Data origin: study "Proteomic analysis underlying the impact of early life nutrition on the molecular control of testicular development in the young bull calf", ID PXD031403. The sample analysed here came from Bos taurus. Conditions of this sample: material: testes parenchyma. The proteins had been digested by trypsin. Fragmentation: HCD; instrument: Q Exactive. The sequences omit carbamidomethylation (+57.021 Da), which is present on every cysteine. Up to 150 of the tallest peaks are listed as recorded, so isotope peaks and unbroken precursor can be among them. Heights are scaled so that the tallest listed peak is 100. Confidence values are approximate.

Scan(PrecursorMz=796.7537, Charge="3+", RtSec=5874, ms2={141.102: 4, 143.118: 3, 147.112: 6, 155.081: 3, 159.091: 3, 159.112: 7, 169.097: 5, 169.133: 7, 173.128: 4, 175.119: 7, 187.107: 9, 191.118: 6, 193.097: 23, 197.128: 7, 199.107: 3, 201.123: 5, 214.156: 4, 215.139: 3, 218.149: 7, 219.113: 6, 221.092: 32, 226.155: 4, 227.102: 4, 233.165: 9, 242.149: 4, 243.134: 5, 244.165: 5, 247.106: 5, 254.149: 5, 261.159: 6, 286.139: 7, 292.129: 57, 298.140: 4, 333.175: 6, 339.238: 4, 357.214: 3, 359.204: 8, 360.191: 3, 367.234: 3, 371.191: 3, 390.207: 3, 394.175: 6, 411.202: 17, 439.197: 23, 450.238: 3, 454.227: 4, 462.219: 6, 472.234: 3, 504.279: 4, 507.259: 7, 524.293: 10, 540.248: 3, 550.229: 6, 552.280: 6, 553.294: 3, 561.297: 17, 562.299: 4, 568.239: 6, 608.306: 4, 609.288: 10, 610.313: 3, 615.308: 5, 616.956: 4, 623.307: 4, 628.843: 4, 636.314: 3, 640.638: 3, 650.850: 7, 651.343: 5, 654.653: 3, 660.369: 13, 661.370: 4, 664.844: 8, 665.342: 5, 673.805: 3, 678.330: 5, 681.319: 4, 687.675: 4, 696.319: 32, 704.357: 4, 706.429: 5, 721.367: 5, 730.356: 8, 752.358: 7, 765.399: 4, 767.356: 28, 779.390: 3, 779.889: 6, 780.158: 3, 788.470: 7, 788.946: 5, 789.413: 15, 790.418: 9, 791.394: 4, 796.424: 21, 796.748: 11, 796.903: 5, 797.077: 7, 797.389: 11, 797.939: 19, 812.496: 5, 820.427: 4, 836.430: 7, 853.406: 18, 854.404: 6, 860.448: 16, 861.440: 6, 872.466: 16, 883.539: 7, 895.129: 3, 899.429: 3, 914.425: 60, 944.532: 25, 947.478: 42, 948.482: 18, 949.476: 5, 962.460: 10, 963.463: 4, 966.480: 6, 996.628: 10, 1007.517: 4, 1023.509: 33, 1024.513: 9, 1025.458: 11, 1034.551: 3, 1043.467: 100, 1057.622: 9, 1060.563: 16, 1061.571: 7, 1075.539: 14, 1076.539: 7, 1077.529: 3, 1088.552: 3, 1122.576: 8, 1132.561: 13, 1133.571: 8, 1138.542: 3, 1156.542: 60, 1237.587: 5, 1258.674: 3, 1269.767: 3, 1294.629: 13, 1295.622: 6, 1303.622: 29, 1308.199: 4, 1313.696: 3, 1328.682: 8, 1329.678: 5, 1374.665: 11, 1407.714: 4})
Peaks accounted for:
y1: 175.12
y4: 504.28
y5: 561.30
y6: 660.37
y7: 789.41
y8: 860.45
y9: 947.48
y10: 1060.56
y12^2: 628.84
y13: 1313.70
b2: 155.08
b9: 962.46
b10: 1075.54
b11: 1132.56
b12^2: 615.31
b13: 1328.68
b13^2: 664.84
precursor^3: 796.75
y5 M+1: 562.30
y6 M+1: 661.37
b13^2 M+1: 665.34
y7 M+1: 790.42
precursor^3 M+1: 797.08
y9 M+1: 948.48
b9 M+1: 963.46
y10 M+1: 1061.57
b10 M+1: 1076.54
b11 M+1: 1133.57
b13 M+1: 1329.68
Proposed peptides:
1. GPEEEHLGILGPVISAEVGDTIR - 0.99
Formula: C104H170N28O36
Calculated monoisotopic mass: 2387.2333 Da
Error: +2.5 ppm
Explained intensity: 20%
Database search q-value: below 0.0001
Source protein: ferroxidase (CP, A0A3Q1NJB1)
Residues: 439-461
Protein's organism: Bos taurus
Measured neutral mass: 2387.239 Da
Order not shown by the fragments: G1-P2, E3-I9, D20-I22